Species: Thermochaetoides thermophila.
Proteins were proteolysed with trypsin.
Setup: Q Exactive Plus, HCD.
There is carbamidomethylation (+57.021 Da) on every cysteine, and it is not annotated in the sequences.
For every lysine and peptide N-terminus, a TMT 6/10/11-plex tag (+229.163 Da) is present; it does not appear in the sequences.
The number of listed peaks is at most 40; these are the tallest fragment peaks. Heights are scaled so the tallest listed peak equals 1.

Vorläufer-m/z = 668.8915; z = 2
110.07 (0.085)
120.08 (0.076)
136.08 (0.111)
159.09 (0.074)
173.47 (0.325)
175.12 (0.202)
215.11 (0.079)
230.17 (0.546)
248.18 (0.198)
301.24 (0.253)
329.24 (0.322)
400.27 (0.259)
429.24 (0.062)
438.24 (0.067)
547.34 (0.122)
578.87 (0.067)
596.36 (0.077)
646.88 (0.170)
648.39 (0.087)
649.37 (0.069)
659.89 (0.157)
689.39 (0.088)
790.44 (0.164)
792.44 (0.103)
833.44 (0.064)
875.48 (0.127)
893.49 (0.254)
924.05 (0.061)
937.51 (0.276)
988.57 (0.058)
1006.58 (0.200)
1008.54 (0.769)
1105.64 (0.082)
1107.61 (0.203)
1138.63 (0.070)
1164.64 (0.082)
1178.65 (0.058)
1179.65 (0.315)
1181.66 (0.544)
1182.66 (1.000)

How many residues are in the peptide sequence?
The peptide is 11 residues long.

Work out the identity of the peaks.
y1 +R (175.12); y7 (689.39); y8 +T (790.44); y9 +F (937.51); y10 +A (1008.54); b1 +V (329.24); b2 +A (400.27); b3 +F (547.34); b4 +T (648.39); b6 +GS (792.44); b7 +T (893.49); b8 +L (1006.58); b9 +V (1105.64); y2-NH3 (215.11); b7-H2O (875.48); b8-H2O (988.57); a1 (301.24); prec-H2O 2+ (659.89); imm(F) (120.08); cleaved tag (230.17)

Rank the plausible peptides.
VAFTGSTLVGR (very strong, 99%)

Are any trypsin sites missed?
None present.

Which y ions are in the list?
y1, y7, y8, y9 and y10.

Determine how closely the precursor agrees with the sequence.
theoretical_mz=668.8929; error=-2.2 ppm.